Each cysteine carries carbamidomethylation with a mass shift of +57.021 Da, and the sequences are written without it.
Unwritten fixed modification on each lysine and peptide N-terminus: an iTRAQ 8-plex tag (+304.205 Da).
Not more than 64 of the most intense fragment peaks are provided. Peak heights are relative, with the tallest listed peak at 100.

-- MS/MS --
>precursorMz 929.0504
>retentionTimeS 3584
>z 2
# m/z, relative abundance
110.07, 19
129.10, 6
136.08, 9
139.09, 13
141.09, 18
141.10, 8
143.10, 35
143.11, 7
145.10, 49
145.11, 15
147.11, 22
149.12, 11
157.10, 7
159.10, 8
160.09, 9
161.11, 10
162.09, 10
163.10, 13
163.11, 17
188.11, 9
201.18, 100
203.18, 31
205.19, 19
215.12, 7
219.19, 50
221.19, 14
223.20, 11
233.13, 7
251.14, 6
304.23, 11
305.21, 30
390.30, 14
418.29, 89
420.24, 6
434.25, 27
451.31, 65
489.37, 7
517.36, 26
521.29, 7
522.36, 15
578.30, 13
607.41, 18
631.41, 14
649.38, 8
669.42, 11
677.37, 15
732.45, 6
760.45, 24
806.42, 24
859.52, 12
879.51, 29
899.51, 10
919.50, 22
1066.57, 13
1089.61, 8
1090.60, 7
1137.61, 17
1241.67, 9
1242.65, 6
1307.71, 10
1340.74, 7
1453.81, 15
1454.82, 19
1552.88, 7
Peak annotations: {"y1": 451.31, "y3": 607.41, "b1": 434.25, "b2": 521.29, "b3": 578.30, "b4": 677.37, "b5": 806.42, "b6": 919.50, "b7": 1066.57, "b8": 1137.61, "b10": 1307.71, "a4": 649.38, "tag ion": 305.21}
Top candidate: ESGVELFAIGVK, confident
Modified residues: only the fixed ones
Molecular formula: C71[13C]14H141N19[15N]2O24
Mass error: -0.3 ppm
Matched intensity: 23%
Bond coverage: 11 of 11
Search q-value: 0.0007
Protein: Collagen alpha-1(XIV) chain (COL14A1, Q05707)
Location: 284-295
Residues the ladder does not order: none

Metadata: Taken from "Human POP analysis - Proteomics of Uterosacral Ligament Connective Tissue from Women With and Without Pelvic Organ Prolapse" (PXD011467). Sampled organism(s): Homo sapiens. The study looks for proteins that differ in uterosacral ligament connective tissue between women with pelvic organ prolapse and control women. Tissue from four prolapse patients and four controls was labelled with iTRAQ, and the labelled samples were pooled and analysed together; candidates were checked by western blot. Sample conditions: material: uterosacral ligament connective tissue. Digestion was done with trypsin. The instrument in this experiment was Q Exactive.